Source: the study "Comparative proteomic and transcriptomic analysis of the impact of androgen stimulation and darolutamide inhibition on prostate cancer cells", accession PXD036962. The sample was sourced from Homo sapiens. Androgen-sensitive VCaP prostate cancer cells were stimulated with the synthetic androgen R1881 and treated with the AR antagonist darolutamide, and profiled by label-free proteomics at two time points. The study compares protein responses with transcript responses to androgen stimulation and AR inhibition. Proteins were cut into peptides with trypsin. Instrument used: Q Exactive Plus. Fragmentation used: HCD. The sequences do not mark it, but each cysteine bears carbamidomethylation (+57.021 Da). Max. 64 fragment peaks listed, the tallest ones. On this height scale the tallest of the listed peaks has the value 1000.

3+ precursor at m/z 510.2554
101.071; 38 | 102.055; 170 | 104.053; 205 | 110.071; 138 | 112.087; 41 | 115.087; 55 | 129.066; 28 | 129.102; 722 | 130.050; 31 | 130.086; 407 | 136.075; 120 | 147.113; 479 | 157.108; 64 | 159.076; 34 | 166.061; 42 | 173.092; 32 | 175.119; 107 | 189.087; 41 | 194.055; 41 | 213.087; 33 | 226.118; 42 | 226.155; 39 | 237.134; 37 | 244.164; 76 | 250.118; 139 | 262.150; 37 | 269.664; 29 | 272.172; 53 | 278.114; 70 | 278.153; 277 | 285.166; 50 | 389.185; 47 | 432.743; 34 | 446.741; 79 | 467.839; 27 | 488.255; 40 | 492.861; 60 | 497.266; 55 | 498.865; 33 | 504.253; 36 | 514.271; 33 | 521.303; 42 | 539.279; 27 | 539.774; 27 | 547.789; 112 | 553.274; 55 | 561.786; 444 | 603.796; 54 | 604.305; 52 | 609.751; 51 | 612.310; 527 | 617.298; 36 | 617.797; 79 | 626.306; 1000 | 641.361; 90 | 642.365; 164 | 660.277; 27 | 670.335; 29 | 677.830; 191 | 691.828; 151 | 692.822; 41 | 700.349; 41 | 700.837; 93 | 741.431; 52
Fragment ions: y1 +K (147.113) | y2 +M (278.153) | b2 +RQ (285.166) | b4++ +PR (269.664) | b7++ +PQE (446.741) | b8++ +T (497.266) | b9++ +E (561.786) | b10++ +E (626.306) | b11++ +M (691.828) | y1-H2O (129.102) | y1-NH3 (130.086) | y3-H2O (389.185) | y11-H2O++ (677.830) | b8-H2O++ (488.255) | b9-NH3++ (553.274) | b10-H2O++ (617.298) | b10-NH3++ (617.797) | precursor-H2O+++ (504.253) | int. QP (226.118) | imm Q (101.071) | imm E (102.055) | imm M (104.053) | imm R-NH3 (112.087)
ID: RQPRPQETEEMK - 0.99
PTMs: none
Chemical formula: C62H105N21O22S
Precursor mass error: -1.3 ppm
Cleavages seen: 7 of 11
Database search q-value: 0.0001
Protein: Torsin-1A-interacting protein 1 (TOR1AIP1, Q5JTV8)
Taxon: Homo sapiens
Precursor neutral mass: 1527.744 Da